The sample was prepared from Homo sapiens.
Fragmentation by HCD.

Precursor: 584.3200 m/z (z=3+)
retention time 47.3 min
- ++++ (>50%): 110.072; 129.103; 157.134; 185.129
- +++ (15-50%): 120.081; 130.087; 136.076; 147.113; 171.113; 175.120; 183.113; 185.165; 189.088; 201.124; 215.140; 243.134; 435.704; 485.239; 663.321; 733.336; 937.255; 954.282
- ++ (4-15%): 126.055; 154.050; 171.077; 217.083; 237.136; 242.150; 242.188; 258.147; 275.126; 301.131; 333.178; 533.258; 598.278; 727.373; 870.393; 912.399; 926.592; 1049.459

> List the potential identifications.
LALKLQDVHAEAEGEK (confidence 0.90)

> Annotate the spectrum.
{"imm. H": 110.072, "y1-H2O": 129.103, "y1-NH3": 130.087, "y1": 147.113, "a2": 157.134, "b2": 185.129, "internal VH": 237.136, "internal LQ": 242.150, "internal LK": 242.188, "y2-H2O": 258.147, "y3": 333.178, "y8++": 435.704, "y9++": 485.239, "y5": 533.258, "y12++": 663.321, "y13++": 727.373, "y7": 733.336, "y8": 870.393}